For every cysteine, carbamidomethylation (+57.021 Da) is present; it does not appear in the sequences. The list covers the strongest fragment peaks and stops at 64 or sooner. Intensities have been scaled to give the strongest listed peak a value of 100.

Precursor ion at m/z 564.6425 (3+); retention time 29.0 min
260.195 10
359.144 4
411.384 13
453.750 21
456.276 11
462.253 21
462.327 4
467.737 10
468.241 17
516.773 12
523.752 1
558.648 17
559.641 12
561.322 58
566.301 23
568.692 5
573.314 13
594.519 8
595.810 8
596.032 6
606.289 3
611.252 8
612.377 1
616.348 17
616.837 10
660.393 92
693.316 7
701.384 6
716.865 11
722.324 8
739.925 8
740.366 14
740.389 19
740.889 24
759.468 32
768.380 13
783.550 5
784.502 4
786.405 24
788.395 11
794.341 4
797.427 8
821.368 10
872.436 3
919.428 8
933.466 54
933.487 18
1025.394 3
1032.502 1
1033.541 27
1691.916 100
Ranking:
- VLDKDGTGFVVVSDLK: secure
Molecular formula: C76H126N18O25 | Share of listed intensity explained: 63% | Bonds covered: 8 of 15 | Measured neutral mass: 1690.906 Da | Order taken from the database: V1-L2, D3-K4, D5-G8, S13-D14, L15-K16
Fragment annotation:
- y2, 260.20
- b4, 456.28
- y4, 462.25
- b10++, 516.77
- p-H2O+++, 558.65
- y5, 561.32
- b11++, 566.30
- y6, 660.39
- b14++, 716.87
- y14++, 740.39
- y14++ iso1, 740.89
- y7, 759.47
- b8-H2O, 768.38
- b8, 786.41
- b9, 933.47
- p, 1691.92

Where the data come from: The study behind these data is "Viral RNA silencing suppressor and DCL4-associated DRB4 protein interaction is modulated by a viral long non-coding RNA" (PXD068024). Organism: Nicotiana benthamiana. Recorded for this sample: material: leaf; treatment: TurboID-EYFP-p14 (bait); extract: streptavidin enrichment of biotinylated proteins; dose: 200 µM biotin; time: 40 h post-infiltration plus 6 h biotin; method: timsTOF Pro 2, DDA. Peptides were produced with trypsin as the protease.